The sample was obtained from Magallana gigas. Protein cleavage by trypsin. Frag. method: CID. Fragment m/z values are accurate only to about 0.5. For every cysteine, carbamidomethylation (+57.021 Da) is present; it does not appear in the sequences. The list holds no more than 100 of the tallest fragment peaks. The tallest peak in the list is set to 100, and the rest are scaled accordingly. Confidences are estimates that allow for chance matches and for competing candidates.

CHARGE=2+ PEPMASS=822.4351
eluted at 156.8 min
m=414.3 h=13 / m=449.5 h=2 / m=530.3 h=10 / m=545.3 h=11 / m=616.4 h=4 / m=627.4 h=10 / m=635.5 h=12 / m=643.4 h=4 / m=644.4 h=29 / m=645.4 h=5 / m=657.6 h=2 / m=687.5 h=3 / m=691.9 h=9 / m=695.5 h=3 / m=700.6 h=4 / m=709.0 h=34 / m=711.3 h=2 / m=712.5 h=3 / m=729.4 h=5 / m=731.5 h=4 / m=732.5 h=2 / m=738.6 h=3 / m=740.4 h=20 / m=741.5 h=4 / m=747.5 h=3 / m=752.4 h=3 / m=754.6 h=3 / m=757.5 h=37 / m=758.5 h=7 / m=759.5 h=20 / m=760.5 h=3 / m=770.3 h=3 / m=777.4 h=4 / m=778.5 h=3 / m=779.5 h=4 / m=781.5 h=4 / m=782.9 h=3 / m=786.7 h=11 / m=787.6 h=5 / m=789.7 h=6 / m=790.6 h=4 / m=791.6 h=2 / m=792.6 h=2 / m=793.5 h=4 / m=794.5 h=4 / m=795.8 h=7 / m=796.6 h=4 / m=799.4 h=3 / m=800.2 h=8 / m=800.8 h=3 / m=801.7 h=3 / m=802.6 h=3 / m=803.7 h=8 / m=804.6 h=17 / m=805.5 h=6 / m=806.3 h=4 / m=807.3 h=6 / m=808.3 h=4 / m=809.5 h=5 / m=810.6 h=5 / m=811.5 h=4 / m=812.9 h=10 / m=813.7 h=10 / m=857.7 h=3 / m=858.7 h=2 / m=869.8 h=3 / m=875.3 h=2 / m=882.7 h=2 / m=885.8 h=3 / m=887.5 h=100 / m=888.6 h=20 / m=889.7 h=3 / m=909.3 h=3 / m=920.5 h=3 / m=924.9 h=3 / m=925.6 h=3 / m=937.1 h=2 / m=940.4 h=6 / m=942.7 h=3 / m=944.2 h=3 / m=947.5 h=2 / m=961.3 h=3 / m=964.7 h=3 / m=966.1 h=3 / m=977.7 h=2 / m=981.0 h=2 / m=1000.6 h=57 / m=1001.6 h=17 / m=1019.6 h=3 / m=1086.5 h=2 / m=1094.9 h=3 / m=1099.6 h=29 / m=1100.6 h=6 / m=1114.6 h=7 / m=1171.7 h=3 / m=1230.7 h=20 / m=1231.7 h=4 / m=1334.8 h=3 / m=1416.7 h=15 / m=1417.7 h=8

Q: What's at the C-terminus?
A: Lysine, i.e. K.

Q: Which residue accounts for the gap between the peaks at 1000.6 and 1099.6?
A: Gap: 99.0 | Match: valine (V) | Residue mass: 99.1

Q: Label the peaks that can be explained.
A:
| m/z | ion |
|---|---|
| 887.5 | y7 |
| 1000.6 | y8 |
| 757.5 | b6 |
| 709.0 | y11²⁺ |
| 1099.6 | y9 |
| 644.4 | b5 |
| 740.4 | b6-NH3 |
| 888.6 | y7 M+1 |
| 1230.7 | y10 |
| 1001.6 | b8 |
| 1416.7 | y11 |
| 414.3 | b3 |
| 545.3 | b4 |
| 813.7 | precursor-H2O²⁺ |
| 530.3 | y4 |
| 627.4 | b5-NH3 |
| 1417.7 | y11 M+1 |
| 758.5 | b6 M+1 |
| 1114.6 | b9 |
| 1100.6 | y9 M+1 |
| 645.4 | b5 M+1 |
| 616.4 | a5 |
| 643.4 | y5 |
| 741.5 | b6-NH3 M+1 |
| 1231.7 | y10 M+1 |
| 1334.8 | b11 |
| 1171.7 | b10 |

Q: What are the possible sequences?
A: NIWMVLPFIGYYK 99%

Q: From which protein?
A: Cytochrome b-c1 complex subunit 8 (CGI_10009262, K1P6H2), residues 64 to 76 (shared; other genes: 3).